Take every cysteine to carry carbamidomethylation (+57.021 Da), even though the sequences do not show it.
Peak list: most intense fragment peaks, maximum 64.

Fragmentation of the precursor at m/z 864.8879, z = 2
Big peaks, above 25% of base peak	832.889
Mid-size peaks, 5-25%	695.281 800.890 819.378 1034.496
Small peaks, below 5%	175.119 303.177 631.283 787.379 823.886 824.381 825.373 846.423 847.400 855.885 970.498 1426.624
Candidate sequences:
1. M(+15.99)RFEDASSPLM(+15.99)EQR - tentative, 60%
Neutral mass: 1727.761 Da
Identified fragments:
y1 175.119
y2 303.177
y9 1034.496
b5 695.281
y9-CH4SO 970.498
b5-CH4SO 631.283
precursor-CH4SO²⁺ 832.889
precursor-H2O²⁺ 855.885

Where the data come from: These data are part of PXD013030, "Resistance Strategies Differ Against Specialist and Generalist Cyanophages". Sample conditions: organism: Synechococcus; treatment: cyanophage infection. Cleaved with trypsin. The instrument was Q Exactive, and the fragmentation method was HCD.